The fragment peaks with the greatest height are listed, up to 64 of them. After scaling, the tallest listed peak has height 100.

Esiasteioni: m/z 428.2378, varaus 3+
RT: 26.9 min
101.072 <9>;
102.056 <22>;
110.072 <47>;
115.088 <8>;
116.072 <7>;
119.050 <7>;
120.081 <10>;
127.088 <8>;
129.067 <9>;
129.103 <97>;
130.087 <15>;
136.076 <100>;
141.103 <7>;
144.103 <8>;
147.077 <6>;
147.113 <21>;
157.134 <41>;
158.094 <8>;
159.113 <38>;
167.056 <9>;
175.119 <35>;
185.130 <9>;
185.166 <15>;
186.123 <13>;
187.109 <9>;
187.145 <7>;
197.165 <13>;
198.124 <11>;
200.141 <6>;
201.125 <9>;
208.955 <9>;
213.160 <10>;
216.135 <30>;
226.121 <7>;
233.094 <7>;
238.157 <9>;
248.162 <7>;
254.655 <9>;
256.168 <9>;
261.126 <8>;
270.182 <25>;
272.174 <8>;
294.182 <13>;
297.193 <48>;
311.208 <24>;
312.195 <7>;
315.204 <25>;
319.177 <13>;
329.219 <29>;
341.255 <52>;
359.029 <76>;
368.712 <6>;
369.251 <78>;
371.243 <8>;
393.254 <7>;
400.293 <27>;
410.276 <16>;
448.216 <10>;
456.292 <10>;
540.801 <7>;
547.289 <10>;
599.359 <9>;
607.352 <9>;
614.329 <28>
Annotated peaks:
- 175.119: y1
- 448.216: y4
- 547.289: y5
- 371.243: b3
- 186.123: b3++
- 254.655: b4++
- 319.177: b5++
- 368.712: b6++
- 158.094: y1-NH3
- 102.056: imm E
- 110.072: imm H
Ranking:
* RTLHEVVSGER: 90%
PTMs: none; Calculated mass: 1281.6789 Da; Matched intensity: 14%; Residues the ladder does not order: R1-L3, S8-E10

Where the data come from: Proteins were digested with trypsin. For these measurements the instrument was Q Exactive and fragmentation was done by HCD.